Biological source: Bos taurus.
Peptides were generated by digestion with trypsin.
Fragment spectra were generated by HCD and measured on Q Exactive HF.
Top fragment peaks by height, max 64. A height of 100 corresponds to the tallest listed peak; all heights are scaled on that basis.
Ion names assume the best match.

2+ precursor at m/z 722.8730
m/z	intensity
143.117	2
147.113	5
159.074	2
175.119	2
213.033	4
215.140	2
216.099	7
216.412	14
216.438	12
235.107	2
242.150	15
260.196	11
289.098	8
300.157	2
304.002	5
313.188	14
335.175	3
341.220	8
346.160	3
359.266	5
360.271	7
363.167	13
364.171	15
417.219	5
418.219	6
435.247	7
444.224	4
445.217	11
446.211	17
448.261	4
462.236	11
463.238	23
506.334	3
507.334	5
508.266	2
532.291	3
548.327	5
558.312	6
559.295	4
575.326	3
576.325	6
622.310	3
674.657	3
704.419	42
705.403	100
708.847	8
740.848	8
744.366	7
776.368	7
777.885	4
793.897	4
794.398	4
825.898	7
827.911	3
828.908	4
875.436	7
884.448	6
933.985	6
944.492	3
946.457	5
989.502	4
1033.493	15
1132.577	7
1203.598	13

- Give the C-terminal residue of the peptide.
  Arginine, R.

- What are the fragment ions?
  - 175.119: y1 +R
- 946.457: y9
- 1033.493: y10 +S
- 1203.598: y12 +AV
- 242.150: b2 +LQ
- 313.188: b3 +A
- 444.224: y4-NH3

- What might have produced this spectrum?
  LQAVSADEVAQTGR
P(correct): 0.99

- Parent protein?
  Threonine aldolase 1 (THA1, F1MVX8), residues 373 to 386.